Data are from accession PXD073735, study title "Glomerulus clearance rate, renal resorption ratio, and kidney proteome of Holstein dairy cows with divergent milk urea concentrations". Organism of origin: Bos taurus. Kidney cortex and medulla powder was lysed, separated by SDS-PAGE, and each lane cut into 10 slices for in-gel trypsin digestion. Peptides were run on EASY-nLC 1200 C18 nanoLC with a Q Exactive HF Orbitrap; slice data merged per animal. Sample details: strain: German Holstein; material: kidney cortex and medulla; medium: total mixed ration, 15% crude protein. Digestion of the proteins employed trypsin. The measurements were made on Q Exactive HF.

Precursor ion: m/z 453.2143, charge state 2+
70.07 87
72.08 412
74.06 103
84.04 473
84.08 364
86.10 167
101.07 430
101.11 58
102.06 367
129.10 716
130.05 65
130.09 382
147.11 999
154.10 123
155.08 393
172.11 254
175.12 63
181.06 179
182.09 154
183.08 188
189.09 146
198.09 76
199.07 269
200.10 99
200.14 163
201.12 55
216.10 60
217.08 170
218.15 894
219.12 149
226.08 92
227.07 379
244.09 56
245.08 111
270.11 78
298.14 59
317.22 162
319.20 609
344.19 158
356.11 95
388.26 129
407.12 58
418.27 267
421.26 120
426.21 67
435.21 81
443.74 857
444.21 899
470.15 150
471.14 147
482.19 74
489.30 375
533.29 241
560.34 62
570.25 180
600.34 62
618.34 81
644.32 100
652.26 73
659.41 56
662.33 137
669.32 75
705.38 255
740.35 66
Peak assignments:
147.11 → y1
218.15 → y2
319.20 → y3
418.27 → y4
533.29 → y5
662.33 → y6
244.09 → b2
129.10 → y1-18
130.09 → y1-17
200.14 → y2-18
201.12 → y2-17
644.32 → y6-18
226.08 → b2-18
227.07 → b2-17
356.11 → b3-17
470.15 → b4-18
471.14 → b4-17
101.07 → a1
216.10 → a2
444.21 → parent-18^2
217.08 → int(DE-28)
245.08 → int(DE)
72.08 → Imm-V
74.06 → Imm-T
84.04 → Imm-E-18
84.08 → Imm-K-17
101.11 → Imm-K
102.06 → Imm-E
Proposed peptides:
1. QDEDVTAK (almost certain)
Precursor error: +0.3 ppm | Share of listed intensity explained: 62% | Precursor neutral mass: 904.414 Da | Stretches of unproven order: Q1-D2